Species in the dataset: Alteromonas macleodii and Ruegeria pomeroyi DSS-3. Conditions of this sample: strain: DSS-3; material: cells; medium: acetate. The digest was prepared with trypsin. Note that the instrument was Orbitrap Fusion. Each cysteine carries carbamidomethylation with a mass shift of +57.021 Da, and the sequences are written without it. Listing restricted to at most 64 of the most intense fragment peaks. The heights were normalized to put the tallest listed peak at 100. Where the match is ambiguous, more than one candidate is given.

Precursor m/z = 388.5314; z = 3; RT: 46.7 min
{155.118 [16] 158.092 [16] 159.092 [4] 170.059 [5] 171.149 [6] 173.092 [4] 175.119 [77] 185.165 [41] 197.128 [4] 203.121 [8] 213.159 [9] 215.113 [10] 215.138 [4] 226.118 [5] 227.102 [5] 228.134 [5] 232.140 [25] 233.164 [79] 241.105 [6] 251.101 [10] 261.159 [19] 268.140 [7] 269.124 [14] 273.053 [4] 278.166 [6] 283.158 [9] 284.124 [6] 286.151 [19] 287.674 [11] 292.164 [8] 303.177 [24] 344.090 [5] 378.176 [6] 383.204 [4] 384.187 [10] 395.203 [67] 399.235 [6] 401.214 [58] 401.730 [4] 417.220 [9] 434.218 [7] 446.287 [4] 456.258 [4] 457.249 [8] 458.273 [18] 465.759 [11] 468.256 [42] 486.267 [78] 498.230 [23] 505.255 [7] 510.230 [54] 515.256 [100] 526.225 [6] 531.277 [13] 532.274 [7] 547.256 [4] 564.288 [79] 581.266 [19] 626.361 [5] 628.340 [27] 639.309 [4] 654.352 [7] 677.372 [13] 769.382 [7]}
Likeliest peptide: ERLSPADYGR
ID confidence: 99%
Mods: none
Elemental formula: C49H78N16O17
Monoisotopic mass: 1162.5731 Da
Matched intensity: 42%
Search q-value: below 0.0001
Source protein: Nitrile hydratase subunit beta (nthB, Q5LTU7)
Species: Ruegeria pomeroyi
Peaks accounted for:
486.267 → b4
175.119 → y1
395.203 → y3
510.230 → y4
468.256 → b4-H2O
232.140 → y2
286.151 → b2
581.266 → y5
458.273 → a4
158.092 → y1-NH3
269.124 → b2-NH3
215.113 → y2-NH3
283.158 → b5-H2O^2
292.164 → b5^2
769.382 → b7
654.352 → b6
268.140 → b2-H2O
378.176 → y3-NH3
399.235 → b3
284.124 → internal-PAD
626.361 → a6